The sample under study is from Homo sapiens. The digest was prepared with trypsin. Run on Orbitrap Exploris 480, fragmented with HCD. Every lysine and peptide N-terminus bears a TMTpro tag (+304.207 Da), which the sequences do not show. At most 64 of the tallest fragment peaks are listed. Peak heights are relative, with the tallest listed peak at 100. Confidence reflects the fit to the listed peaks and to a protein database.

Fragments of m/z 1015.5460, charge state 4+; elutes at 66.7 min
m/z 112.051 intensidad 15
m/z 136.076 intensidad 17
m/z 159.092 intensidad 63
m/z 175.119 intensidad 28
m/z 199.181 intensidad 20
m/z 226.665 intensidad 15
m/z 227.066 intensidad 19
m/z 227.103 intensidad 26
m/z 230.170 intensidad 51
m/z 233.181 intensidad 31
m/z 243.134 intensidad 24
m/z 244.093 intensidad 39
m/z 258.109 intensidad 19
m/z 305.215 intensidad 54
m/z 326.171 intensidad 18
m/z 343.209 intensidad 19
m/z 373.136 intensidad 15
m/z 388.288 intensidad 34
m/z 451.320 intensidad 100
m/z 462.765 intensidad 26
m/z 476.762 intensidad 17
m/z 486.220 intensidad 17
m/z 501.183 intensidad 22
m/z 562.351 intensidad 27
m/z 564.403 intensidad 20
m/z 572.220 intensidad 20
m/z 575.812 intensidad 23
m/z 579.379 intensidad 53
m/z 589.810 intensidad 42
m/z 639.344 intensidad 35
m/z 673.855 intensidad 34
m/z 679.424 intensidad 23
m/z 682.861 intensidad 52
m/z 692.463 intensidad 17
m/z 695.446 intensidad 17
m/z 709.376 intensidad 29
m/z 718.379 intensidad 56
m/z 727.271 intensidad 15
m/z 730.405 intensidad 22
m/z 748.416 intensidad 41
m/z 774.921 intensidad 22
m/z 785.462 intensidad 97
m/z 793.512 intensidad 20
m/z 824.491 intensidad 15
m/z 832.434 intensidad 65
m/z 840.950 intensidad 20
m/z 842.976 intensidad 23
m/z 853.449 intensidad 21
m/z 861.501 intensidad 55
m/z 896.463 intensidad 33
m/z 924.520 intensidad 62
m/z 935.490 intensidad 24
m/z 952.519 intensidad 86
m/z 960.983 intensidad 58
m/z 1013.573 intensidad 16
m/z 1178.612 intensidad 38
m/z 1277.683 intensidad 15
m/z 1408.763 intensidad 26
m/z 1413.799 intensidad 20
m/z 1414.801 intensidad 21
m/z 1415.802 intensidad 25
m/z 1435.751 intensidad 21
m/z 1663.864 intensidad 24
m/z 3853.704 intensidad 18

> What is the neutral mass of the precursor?
The calculation (m/z − 1.00728) × 4 returns 4058.155 Da.

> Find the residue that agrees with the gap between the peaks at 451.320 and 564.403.
gap=113.083; residue=leucine or isoleucine (L/I); residue mass=113.084

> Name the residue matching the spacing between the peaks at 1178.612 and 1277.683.
The peaks are 99.071 apart, matching valine (V) with residue mass 99.068.

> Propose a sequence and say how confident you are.
RDNYVPEVSALDQEIIEVDPDTKEMLK [almost certain]

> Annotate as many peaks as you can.
136.08 [imm. Y]; 227.10 [int. PE]; 243.13 [int. EI]; 244.09 [int. DQ]; 258.11 [int. QE]; 305.22 [intact tag]; 326.17 [int. VPE]; 373.14 [int. DQE]; 451.32 [y1]; 476.76 [b5++]; 486.22 [int. LDQE]; 562.35 [int. KE]; 564.40 [y2]; 589.81 [b7++]; 639.34 [b8++]; 673.86 [b9-H2O++]; 679.42 [y6++]; 682.86 [b9++]; 695.45 [y3]; 709.38 [b10-H2O++]; 718.38 [b10++]; 774.92 [b11++]; 785.46 [y8++]; 824.49 [y4]; 832.43 [b12++]; 842.98 [y9++]; 853.45 [b4]; 896.46 [b13++]; 924.52 [a5]; 935.49 [b5-NH3]; 952.52 [b5]; 960.98 [b14++]; 1013.57 [y12++]; 1178.61 [b7]; 1277.68 [b8]; 1435.75 [b10]; 1663.86 [b12]

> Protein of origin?
Small ribosomal subunit protein eS17 (RPS17, P08708), residues 81 to 107.

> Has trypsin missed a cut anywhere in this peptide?
2: after R1 and K23.

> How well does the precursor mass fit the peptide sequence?
Calc. m/z 1015.5499, error -3.8 ppm.

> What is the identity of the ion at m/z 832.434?
m/z 832.434, ion b12++, the first 12 residues (RDNYVPEVSALD), charge 2+.